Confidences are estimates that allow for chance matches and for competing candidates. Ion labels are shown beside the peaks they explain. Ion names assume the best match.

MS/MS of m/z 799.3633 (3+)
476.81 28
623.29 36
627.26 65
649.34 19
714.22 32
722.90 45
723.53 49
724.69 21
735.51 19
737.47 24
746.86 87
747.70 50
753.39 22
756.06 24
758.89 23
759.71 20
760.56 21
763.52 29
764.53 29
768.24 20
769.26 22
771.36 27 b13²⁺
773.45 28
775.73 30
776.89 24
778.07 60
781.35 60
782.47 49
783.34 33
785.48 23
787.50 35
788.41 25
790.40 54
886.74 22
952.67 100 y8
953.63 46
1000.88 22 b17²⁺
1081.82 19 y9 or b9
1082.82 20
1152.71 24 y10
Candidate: KM(ox)DTTVNM(ox)QYAEPPDFVYSK [90%]
Modifications: oxidation on M2 and oxidation on M8
Molecular formula: C105H158N24O36S2
Cleavages seen: 4 of 19
Precursor neutral mass: 2395.068 Da
Order taken from the database: K1-Y10, A11-E12, P14-V17, Y18-K20

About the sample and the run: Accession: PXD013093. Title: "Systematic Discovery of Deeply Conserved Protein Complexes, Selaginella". The sample originates from Selaginella moellendorffii. Enzyme: trypsin. The experiment used Orbitrap Fusion Lumos as its mass spectrometer. MS2 resolution: low (0.5 m/z tolerance).